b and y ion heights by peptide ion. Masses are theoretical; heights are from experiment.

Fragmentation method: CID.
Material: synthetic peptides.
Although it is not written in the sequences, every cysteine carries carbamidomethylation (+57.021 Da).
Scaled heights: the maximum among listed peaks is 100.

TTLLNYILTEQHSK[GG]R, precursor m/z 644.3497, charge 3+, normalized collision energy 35
203.103	5	b2
252.648	2	y3^2
316.187	5	b3
385.207	2	y5^2
417.257	4	y2
429.271	5	b4
449.728	4	y6^2
500.252	11	y7^2
504.289	3	y3
543.314	4	b5
556.794	11	y8^2
613.336	28	y9^2
694.868	28	y10^2
706.377	3	b6
751.889	60	y11^2
757.896	2	b13^2
769.406	1	y5
808.431	100	y12^2
819.461	2	b7
864.973	93	y13^2
878.965	1	b14^2
898.449	1	y6
915.497	6	y14^2
932.545	1	b8

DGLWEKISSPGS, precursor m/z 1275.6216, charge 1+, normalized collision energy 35
472.219	15	b4
601.262	46	b5
675.367	22	y7
729.357	22	b6
804.410	10	y8
842.441	100	b7
929.473	34	b8
990.489	7	y9
1016.505	76	b9
1113.557	2	b10
1160.595	15	y11
1170.579	7	b11

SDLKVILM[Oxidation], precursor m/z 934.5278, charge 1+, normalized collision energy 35
279.137	2	y2
316.150	3	b3
392.221	2	y3
444.245	11	b4
491.290	5	y4
543.314	46	b5
619.385	4	y5
656.398	67	b6
732.469	52	y6
769.482	100	b7

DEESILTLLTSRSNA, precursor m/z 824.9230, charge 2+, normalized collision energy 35
245.077	2	b2
291.130	16	y3
374.119	5	b3
374.701	2	y7^2
431.243	8	y8^2
447.231	45	y4
461.151	4	b4
534.263	56	y5
538.309	2	y10^2
574.235	7	b5
594.851	12	y11^2
635.311	90	y6
638.367	9	y12^2
679.862	47	b12^2
687.320	28	b6
702.888	5	y13^2
723.378	20	b13^2
748.395	66	y7
767.410	11	y14^2
780.399	80	b14^2
788.367	26	b7
861.479	28	y8
901.451	30	b8
962.527	34	y9
1014.535	51	b9
1075.611	39	y10
1115.583	47	b10
1188.695	7	y11
1202.615	13	b11
1275.727	5	y12
1358.716	100	b12
1404.769	6	y13
1445.748	37	b13

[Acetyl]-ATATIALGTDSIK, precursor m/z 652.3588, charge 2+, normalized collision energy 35
215.103	1	b2
260.197	2	y2
286.140	5	b3
347.229	7	y3
367.208	2	y7^2
387.187	7	b4
459.269	3	y9^2
462.256	17	y4
500.271	14	b5
545.311	5	y11^2
563.304	24	y5
571.309	70	b6
595.835	8	y12^2
620.325	100	y6
684.393	53	b7
733.409	32	y7
741.414	20	b8
804.446	40	y8
842.462	17	b9
917.530	6	y9
957.489	3	b10
1018.578	4	y10
1044.521	3	b11
1157.605	4	b12

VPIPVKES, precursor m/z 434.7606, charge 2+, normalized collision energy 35
197.128	18	b2
280.158	4	y5^2
310.213	23	b3
336.700	15	y6^2
363.187	3	y3
382.239	5	b7^2
385.226	57	y7^2
407.265	1	b4
462.256	2	y4
506.334	2	b5
559.309	100	y5
634.429	3	b6
672.393	21	y6
769.445	5	y7

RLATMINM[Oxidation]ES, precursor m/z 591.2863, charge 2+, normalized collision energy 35
235.092	9	y2
270.192	5	b2
287.163	2	b5^2
341.230	13	b3
343.705	4	b6^2
382.128	9	y3
400.726	3	b7^2
442.277	13	b4
474.244	20	b8^2
496.171	38	y4
538.765	94	b9^2
573.318	100	b5
609.255	11	y5
686.402	67	b6
740.295	10	y6
800.445	26	b7
841.343	12	y7
912.380	3	y8
947.480	17	b8
1025.464	21	y9

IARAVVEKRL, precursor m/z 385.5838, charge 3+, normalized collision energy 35
185.128	4	b2
256.171	11	b5^2
273.174	7	y4^2
288.203	14	y2
305.705	21	b6^2
322.708	36	y5^2
341.230	7	b3
370.227	25	b7^2
416.298	46	y3
485.811	18	y8^2
511.335	54	b5
512.325	21	b9^2
521.330	100	y9^2
545.341	100	y4
610.404	21	b6
644.409	18	y5
739.446	7	b7

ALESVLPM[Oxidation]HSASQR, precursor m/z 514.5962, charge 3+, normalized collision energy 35
175.119	1	y1
185.128	11	b2
274.643	3	y5^2
314.171	4	b3
390.210	1	y3
401.203	3	b4
416.690	2	y7^2
461.247	2	y4
465.217	44	y8^2
497.755	3	b9^2
500.271	13	b5
521.759	21	y9^2
548.279	2	y5
571.293	12	y10^2
613.356	11	b6
614.809	28	y11^2
679.330	100	y12^2
684.335	2	b13^2
685.338	2	y6

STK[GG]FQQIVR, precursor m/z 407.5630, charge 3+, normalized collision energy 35
175.119	4	y1
189.087	8	b2
258.169	5	y4^2
274.187	23	y2
289.650	5	b4^2
322.198	9	y5^2
353.680	21	b5^2
387.271	47	y3
395.732	100	y6^2
417.709	9	b6^2
431.225	5	b3
474.251	14	b7^2
515.330	35	y4
516.801	45	y7^2
523.785	2	b8^2
567.325	3	y8^2
578.293	4	b4
643.389	2	y5
706.352	3	b5

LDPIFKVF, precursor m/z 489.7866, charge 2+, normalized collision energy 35
166.086	3	y1
229.118	10	b2
375.731	100	y6^2
393.250	1	y3
407.247	2	b7^2
433.245	2	y7^2
439.255	1	b4
540.318	3	y4
750.455	23	y6
813.487	3	b7

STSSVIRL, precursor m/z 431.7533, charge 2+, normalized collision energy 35
132.102	4	y1
189.087	35	b2
276.119	2	b3
288.203	17	y2
337.713	12	y6^2
363.151	4	b4
366.206	26	b7^2
388.237	3	y7^2
401.287	90	y3
462.219	26	b5
500.355	17	y4
575.304	7	b6
587.388	21	y5
674.420	100	y6
731.405	17	b7

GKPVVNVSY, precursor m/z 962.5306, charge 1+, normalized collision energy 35
283.176	2	b3
368.182	1	y3
382.245	18	b4
481.313	44	b5
482.225	5	y4
581.293	6	y5
595.356	11	b6
680.361	4	y6
694.425	94	b7
777.414	100	y7
781.457	56	b8

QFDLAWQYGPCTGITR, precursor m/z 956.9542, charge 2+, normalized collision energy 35
276.134	2	b2
391.161	3	b3
446.272	5	y4
504.245	3	b4
512.748	1	y9^2
547.320	5	y5
575.282	8	b5
576.777	2	y10^2
669.817	3	y11^2
705.335	2	y12^2
707.350	1	y6
761.362	11	b6
804.403	43	y7
861.425	100	y8
889.420	14	b7
892.925	1	y15^2
1024.488	74	y9
1052.484	21	b8
1109.505	14	b9
1152.547	53	y10
1338.626	47	y11
1366.589	2	b11
1409.663	16	y12
1467.636	2	b12
1522.747	5	y13
1637.742	6	b14
1738.789	2	b15